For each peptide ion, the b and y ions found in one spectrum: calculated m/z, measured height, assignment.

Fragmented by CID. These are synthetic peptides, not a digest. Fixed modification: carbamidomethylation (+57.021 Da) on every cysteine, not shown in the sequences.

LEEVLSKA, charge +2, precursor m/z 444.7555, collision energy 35
218.1499	0.05 (y(2))
243.1339	0.56 (b(2))
305.1819	0.18 (y(3))
323.6921	0.02 (y(6)++)
372.1765	0.19 (b(3))
388.2134	0.02 (y(7)++)
400.2316	0.70 (b(7)++)
418.2660	0.28 (y(4))
471.2449	0.21 (b(4))
517.3344	0.23 (y(5))
584.3290	0.21 (b(5))
646.3770	1.00 (y(6))
671.3610	0.19 (b(6))
775.4196	0.09 (y(7))
799.4560	0.10 (b(7))

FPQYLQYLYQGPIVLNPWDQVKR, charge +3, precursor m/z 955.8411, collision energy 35
373.1870	0.02 (b(3))
464.7536	0.12 (y(7)++)
521.7751	0.08 (y(8)++)
530.3409	0.13 (y(4))
536.2504	0.05 (b(4))
578.3171	0.05 (y(9)++)
627.8513	0.07 (y(10)++)
645.3679	0.06 (y(5))
649.3344	0.08 (b(5))
732.9197	0.13 (y(12)++)
761.4304	0.34 (y(13)++)
777.3930	0.14 (b(6))
825.4597	0.09 (y(14)++)
831.4471	0.05 (y(6))
906.9914	1.00 (y(15)++)
928.4999	0.62 (y(7))
940.4564	0.10 (b(7))
963.5334	0.08 (y(16)++)
1042.5428	0.37 (y(8))
1045.0651	0.58 (y(17)++)
1053.5404	0.21 (b(8))
1109.0944	0.43 (y(18)++)
1155.6270	0.29 (y(9))
1165.6365	0.41 (y(19)++)
1216.6038	0.13 (b(9))
1247.1681	0.46 (y(20)++)
1254.6953	0.10 (y(10))
1311.1974	0.31 (y(21)++)
1344.6624	0.20 (b(10))
1346.2021	0.04 (b(22)++)
1359.7238	0.01 (y(22)++)
1367.7794	0.01 (y(11))
1401.6837	0.16 (b(11))
1464.8322	0.05 (y(12))
1521.8536	0.06 (y(13))
1611.8206	0.03 (b(13))
1710.8890	0.02 (b(14))
1823.9730	0.02 (b(15))
1938.0160	0.02 (b(16))

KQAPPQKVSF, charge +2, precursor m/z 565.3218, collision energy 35
166.0863	0.06 (y(1))
253.1183	0.17 (y(2))
257.1608	0.07 (b(2))
304.6738	0.01 (y(5)++)
328.1979	0.26 (b(3))
352.1867	0.05 (y(3))
353.2001	0.01 (y(6)++)
389.7321	0.07 (b(7)++)
401.7265	0.15 (y(7)++)
425.2507	0.14 (b(4))
437.2451	0.04 (y(8)++)
439.2664	0.64 (b(8)++)
480.2816	0.13 (y(4))
482.7823	1.00 (b(9)++)
501.2744	0.10 (y(9)++)
522.3035	0.07 (b(5))
608.3402	0.02 (y(5))
650.3621	0.16 (b(6))
705.3930	0.10 (y(6))
778.4570	0.25 (b(7))
802.4457	0.86 (y(7))
873.4828	0.34 (y(8))
877.5254	0.16 (b(8))
964.5574	0.08 (b(9))
1001.5414	0.09 (y(9))

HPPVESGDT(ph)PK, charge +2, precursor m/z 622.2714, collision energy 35
235.1190	0.08 (b(2))
244.1656	0.05 (y(2))
425.1796	0.01 (y(3))
505.2155	0.07 (y(9)++)
540.2065	0.02 (y(4))
549.2186	0.02 (b(10)++)
553.7419	1.00 (y(10)++)
560.2827	0.03 (b(5))
597.2280	0.03 (y(5))
684.2600	0.01 (y(6))
819.3632	0.01 (b(8))
912.3710	0.02 (y(8))
1009.4238	0.10 (y(9))
1097.4299	0.02 (b(10))
1106.4766	0.03 (y(10))